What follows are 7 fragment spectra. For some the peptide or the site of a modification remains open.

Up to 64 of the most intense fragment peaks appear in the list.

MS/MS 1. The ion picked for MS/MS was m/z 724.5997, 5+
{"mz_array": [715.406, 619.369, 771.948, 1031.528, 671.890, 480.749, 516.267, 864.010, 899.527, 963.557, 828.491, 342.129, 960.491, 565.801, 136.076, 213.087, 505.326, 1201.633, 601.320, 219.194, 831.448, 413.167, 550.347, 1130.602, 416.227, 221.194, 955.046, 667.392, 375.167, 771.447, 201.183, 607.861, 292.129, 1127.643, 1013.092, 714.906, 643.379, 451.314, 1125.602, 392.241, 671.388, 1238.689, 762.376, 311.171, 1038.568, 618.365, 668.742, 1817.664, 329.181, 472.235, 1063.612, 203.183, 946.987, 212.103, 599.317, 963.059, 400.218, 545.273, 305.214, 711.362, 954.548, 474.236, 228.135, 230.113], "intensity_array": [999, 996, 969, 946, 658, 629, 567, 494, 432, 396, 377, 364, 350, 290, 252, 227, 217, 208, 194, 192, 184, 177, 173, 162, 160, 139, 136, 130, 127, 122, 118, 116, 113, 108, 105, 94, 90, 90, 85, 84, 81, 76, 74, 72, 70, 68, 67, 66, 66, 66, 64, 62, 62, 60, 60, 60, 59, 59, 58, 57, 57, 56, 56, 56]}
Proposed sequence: [+304.2054]-SINPDEAVAYGATVQAAILSGADK[+304.2054]SEK[+304.2054] selected as M+1, probability 0.99
Theoretical neutral mass: 3616.9716 Da
Assigned peaks:
- 136.076: immonium Y
- 212.103: NP internal
- 213.087: PD internal
- 228.135: IN internal
- 230.113: GAT internal
- 292.129: AYG internal
- 305.214: intact tag
- 311.171: TVQ-18 internal
- 329.181: TVQ internal
- 342.129: PDE internal
- 392.241: b1
- 400.218: ATVQ internal
- 413.167: PDEA internal
- 451.314: y1
- 505.326: b2
- 550.347: y4^2+
- 607.861: y5^2+
- 619.369: b3
- 643.379: y6^2+
- 667.392: y3
- 671.890: y7^2+
- 715.406: y8^2+
- 771.948: y9^2+
- 828.491: y10^2+
- 831.448: b5
- 864.010: y11^2+
- 899.527: y12^2+
- 954.548: y13-18^2+
- 955.046: y13-17^2+
- 960.491: b6
- 963.557: y13^2+
- 1013.092: y14^2+
- 1031.528: b7
- 1063.612: y15^2+
- 1127.643: y17^2+
- 1130.602: b8
- 1201.633: b9

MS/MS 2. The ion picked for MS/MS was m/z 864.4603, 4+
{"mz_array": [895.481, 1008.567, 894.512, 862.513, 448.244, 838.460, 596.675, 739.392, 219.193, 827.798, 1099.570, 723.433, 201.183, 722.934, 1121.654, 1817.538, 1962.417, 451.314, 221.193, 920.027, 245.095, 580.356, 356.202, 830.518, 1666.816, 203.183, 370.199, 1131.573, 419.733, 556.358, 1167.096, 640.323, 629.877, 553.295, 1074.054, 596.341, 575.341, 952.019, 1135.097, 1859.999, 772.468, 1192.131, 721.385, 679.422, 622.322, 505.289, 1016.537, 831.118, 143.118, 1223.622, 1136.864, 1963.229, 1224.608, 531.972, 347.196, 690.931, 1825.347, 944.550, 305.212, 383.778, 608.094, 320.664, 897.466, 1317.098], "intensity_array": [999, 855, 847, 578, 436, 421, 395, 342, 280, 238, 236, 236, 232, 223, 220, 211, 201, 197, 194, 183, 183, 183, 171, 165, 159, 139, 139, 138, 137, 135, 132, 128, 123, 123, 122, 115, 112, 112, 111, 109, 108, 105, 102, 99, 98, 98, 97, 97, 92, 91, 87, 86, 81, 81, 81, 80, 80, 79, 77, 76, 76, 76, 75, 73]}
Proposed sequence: [+304.2054]-TM[+15.9949]SVVGILADDEDPM[+15.9949]VSVM[+15.9949]K[+304.2054]VEK[+304.2054] selected as M+1, probability 0.85 or [+304.2054]-TM[+15.9949]SVVGILADDEDP[+15.9949]MVSVM[+15.9949]K[+304.2054]VEK[+304.2054] selected as M+1, probability 0.15
These differ only in where the modification sits.
Theoretical neutral mass: 3452.8221 Da
Assigned peaks for the leading candidate:
- 245.095: PM[+15.9949] internal
- 305.212: intact tag
- 451.314: y1
- 553.295: b2
- 556.358: y4^2+
- 580.356: y2
- 596.675: y10^3+
- 622.322: b3-18
- 629.877: y5^2+
- 640.323: b3
- 679.422: y3
- 690.931: y7-64^2+
- 721.385: b4-18
- 722.934: y7^2+
- 723.433: y7^2+ 13C
- 739.392: b4
- 772.468: y8^2+
- 838.460: b5
- 862.513: y10-64^2+
- 894.512: y10^2+
- 895.481: b6
- 920.027: y11-64^2+
- 952.019: y11^2+
- 1008.567: b7
- 1016.537: y12^2+
- 1074.054: y13^2+
- 1099.570: y14-64^2+
- 1121.654: b8
- 1131.573: y14^2+
- 1135.097: y15-64^2+
- 1167.096: y15^2+
- 1223.622: y16^2+
- 1666.816: b13

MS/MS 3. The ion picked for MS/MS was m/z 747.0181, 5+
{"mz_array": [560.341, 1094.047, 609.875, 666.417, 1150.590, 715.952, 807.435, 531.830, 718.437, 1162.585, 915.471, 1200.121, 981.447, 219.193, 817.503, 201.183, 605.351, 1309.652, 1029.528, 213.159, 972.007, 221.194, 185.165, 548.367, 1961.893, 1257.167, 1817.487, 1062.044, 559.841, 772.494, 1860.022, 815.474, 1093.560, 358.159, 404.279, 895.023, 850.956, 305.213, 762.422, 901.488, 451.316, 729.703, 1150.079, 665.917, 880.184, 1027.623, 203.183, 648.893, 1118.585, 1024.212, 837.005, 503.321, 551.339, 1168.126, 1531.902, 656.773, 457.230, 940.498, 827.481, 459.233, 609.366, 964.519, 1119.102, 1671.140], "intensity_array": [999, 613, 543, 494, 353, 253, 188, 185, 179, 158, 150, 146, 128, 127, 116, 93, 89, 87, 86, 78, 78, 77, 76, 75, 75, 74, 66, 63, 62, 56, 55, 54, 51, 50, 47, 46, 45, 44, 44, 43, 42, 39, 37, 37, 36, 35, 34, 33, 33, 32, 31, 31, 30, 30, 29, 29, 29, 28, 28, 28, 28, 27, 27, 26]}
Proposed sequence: [+304.2054]-VM[+15.9949]EDADLSK[+304.2054]SEIDEIVLVGGSTRIPK[+304.2054] selected as M+1, probability 0.99
Theoretical neutral mass: 3729.0638 Da
Assigned peaks:
- 185.165: IV-28 internal
- 213.159: IV internal
- 305.213: intact tag
- 358.159: EID internal
- 404.279: b1
- 451.316: y1
- 457.230: DEIV internal
- 503.321: y6^2+
- 531.830: y7^2+
- 548.367: y2
- 551.339: y8-18^2+
- 560.341: y8^2+
- 609.875: y9^2+
- 666.417: y10^2+
- 715.952: y11^2+
- 772.494: y12^2+
- 807.435: b9^2+
- 850.956: b10^2+
- 915.471: b11^2+
- 972.007: b12^2+
- 981.447: b6
- 1029.528: b13^2+
- 1094.047: b14^2+
- 1150.590: b15^2+
- 1200.121: b16^2+

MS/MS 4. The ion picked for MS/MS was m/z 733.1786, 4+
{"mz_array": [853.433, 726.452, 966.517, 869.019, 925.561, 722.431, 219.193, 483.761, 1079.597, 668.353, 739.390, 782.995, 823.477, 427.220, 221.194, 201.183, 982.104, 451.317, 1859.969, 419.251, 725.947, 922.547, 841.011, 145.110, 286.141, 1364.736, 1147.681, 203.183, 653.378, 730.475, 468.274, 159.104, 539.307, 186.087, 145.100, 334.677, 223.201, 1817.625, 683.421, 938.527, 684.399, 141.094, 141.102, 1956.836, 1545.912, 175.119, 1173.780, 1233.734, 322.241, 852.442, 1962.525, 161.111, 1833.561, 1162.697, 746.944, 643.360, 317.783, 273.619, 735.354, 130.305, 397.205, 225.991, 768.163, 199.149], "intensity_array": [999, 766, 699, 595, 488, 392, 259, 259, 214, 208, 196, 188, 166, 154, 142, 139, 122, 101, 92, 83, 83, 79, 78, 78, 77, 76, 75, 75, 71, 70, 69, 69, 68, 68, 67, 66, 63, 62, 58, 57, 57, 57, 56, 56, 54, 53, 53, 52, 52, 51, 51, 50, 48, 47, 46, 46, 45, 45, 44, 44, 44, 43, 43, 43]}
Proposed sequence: [+304.2054]-YAEANIILGDIPK[+304.2054]VTPSSK[+304.2054] selected as M+1, probability 0.99
Theoretical neutral mass: 2927.7100 Da
Assigned peaks:
- 186.087: AN internal
- 286.141: LGD internal
- 451.317: y1
- 468.274: b1
- 539.307: b2
- 668.353: b3
- 722.431: y4
- 726.452: y8^2+
- 730.475: PK[+304.2054]VT internal
- 739.390: b4
- 782.995: y9^2+
- 823.477: y5
- 853.433: b5
- 869.019: y11^2+
- 922.547: y6
- 925.561: y12^2+
- 938.527: a6
- 966.517: b6
- 982.104: y13^2+
- 1079.597: b7
- 1364.736: b10

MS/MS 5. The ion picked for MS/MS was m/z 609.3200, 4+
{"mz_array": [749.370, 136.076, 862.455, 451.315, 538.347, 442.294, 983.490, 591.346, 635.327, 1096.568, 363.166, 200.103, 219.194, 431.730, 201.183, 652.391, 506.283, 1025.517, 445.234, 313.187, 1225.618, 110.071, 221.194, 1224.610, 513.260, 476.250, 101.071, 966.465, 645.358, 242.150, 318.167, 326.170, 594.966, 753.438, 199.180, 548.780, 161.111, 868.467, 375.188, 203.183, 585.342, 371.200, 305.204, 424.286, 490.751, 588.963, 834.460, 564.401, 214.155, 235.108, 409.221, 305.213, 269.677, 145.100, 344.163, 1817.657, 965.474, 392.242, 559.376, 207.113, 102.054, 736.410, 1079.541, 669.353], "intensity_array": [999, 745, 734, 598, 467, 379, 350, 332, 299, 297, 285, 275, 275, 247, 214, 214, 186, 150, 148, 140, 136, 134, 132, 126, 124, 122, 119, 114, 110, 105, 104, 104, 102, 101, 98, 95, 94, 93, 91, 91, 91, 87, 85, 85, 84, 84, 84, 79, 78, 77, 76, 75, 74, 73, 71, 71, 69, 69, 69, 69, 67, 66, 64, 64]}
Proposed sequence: [+304.2054]-SNENIYAQIIDDTNSK[+304.2054] selected as M+1, probability 0.98
Theoretical neutral mass: 2432.2645 Da
Assigned peaks:
- 101.071: immonium Q
- 102.054: immonium E
- 136.076: immonium Y
- 200.103: AQ internal
- 207.113: YA-28 internal
- 214.155: QI-28 internal
- 235.108: YA internal
- 242.150: QI internal
- 269.677: y2^2+
- 305.213: intact tag
- 313.187: AQI internal
- 363.166: YAQ internal
- 392.242: b1
- 451.315: y1
- 476.250: IYAQ internal
- 506.283: b2
- 538.347: y2
- 635.327: b3
- 652.391: y3
- 669.353: y9^2+
- 736.410: y4-17
- 749.370: b4
- 753.438: y4
- 834.460: a5
- 862.455: b5
- 868.467: y5
- 965.474: y6-18
- 966.465: y6-17
- 983.490: y6
- 1025.517: b6
- 1224.610: b8
- 1225.618: b8 13C

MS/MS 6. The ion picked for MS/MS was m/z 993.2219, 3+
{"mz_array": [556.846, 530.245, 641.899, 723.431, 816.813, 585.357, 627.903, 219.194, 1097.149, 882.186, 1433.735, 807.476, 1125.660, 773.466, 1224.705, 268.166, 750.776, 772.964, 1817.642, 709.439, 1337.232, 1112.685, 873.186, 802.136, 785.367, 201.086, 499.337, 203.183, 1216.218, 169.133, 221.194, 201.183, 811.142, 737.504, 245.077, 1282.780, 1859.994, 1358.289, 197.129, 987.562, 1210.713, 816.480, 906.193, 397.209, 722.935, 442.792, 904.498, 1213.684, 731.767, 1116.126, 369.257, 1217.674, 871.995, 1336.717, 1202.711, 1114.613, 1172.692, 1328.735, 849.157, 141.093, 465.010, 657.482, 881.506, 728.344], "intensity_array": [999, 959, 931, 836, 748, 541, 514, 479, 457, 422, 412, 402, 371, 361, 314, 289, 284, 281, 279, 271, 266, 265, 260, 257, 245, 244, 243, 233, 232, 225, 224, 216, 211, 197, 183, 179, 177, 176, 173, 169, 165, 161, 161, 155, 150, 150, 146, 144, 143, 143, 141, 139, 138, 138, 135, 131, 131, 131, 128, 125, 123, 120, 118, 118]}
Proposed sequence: [+304.2054]-K[+304.2054]FLDGIYVSEK[+304.2054]GPTPVAED, probability 0.99
Theoretical neutral mass: 2976.6576 Da
Assigned peaks:
- 169.133: PV-28 internal
- 197.129: PV internal
- 201.086: AE internal
- 245.077: y2-18
- 268.166: PVA internal
- 369.257: b1^2+
- 397.209: PVAE internal
- 442.792: b2^2+
- 499.337: b3^2+
- 530.245: y5
- 556.846: b4^2+
- 585.357: b5^2+
- 641.899: b6^2+
- 723.431: b7^2+
- 728.344: y7
- 737.504: b1
- 772.964: b8^2+
- 773.466: b8^2+ 13C
- 785.367: y8
- 807.476: b9-18^2+
- 816.480: b9^2+
- 871.995: b10-18^2+
- 1097.149: b11^2+
- 1112.685: b4
- 1125.660: b12^2+
- 1224.705: b14^2+
- 1282.780: b6
- 1358.289: b17^2+
- 1433.735: y11

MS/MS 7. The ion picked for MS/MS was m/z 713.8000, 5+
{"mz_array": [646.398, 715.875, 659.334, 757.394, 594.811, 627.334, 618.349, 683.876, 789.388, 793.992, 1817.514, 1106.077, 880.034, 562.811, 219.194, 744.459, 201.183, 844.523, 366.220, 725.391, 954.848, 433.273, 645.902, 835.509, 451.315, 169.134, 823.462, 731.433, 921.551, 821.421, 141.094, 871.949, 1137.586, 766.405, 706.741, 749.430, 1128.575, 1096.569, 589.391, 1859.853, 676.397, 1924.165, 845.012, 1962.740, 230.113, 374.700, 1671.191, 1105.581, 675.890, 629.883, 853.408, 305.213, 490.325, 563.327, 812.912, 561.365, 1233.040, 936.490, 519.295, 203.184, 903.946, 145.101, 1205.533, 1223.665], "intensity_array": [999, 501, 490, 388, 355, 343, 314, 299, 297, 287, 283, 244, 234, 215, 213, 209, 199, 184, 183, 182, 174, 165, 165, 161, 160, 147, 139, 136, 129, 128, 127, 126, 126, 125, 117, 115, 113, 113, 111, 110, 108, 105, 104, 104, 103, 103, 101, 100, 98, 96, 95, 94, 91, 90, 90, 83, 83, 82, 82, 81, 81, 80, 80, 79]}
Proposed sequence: [+304.2054]-QANIAGK[+304.2054]PVVTATQM[+15.9949]LESM[+15.9949]ITNPRPTR, probability 0.80 or [+304.2054]-QANIAGK[+304.2054]PVVTATQM[+15.9949]LESMITNP[+15.9949]RPTR, probability 0.10 or [+304.2054]-QANIAGK[+304.2054]PVVTATQM[+15.9949]LESMITNPRP[+15.9949]TR, probability 0.10
These differ only in where the modification sits.
Assigned peaks for the leading candidate:
- 230.113: TQ internal
- 305.213: intact tag
- 433.273: b1
- 490.325: GK[+304.2054] internal
- 561.365: AGK[+304.2054] internal
- 562.811: y10-64^2+
- 594.811: y10^2+
- 618.349: b3
- 627.334: y26^5+
- 646.398: b7^2+
- 659.334: y11^2+
- 683.876: y12-64^2+
- 715.875: y12^2+
- 731.433: b4
- 744.459: b9^2+
- 757.394: y13-64^2+
- 789.388: y13^2+
- 793.992: b10^2+
- 821.421: y14-64^2+
- 823.462: y7-18
- 835.509: b11-18^2+
- 844.523: b11^2+
- 845.012: b11^2+ 13C
- 853.408: y14^2+
- 871.949: y15-64^2+
- 880.034: b12^2+
- 903.946: y15^2+
- 921.551: b13-18^2+
- 1105.581: y20-64^2+
- 1106.077: y20-64^2+ 13C
- 1128.575: y20-18^2+
- 1137.586: y20^2+
- 1223.665: b18-18^2+

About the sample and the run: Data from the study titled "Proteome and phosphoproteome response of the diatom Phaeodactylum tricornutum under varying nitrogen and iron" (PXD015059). Material from Phaeodactylum tricornutum was analysed. Acquisition was done on LTQ Orbitrap Velos.